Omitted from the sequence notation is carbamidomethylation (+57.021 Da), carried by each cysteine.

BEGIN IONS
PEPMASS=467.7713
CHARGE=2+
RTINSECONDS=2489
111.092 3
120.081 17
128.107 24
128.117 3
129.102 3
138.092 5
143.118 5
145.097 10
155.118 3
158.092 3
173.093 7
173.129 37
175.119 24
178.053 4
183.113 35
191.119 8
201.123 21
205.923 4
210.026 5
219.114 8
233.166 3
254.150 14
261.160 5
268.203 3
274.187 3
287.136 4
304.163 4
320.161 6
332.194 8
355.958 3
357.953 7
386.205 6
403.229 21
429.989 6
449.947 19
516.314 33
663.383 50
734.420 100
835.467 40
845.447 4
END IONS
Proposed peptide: VTAFIVER
Conf.: high
Competing matches: none found
Calculated monoisotopic mass: 933.5284 Da
Precursor mass error: -0.3 ppm
Matched intensity: 82%
Bond coverage: 7 of 7
Order not shown by the fragments: none
Fragment annotation:
734.420,y6
663.383,y5
835.467,y7
173.129,a2
183.113,b2-H2O
516.314,y4
175.119,y1
403.229,y3
201.123,b2
120.081,immonium F
254.150,b3-H2O
145.097,internal TA-CO
191.119,internal AF-CO
332.194,y5++
219.114,internal AF
173.093,internal TA
386.205,y3-NH3
320.161,internal TAF
261.160,internal FI
287.136,y2-NH3
304.163,y2
158.092,y1-NH3
233.166,internal FI-CO

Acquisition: Proteins were digested with trypsin. Fragmentation was carried out by HCD, with Q Exactive as the instrument.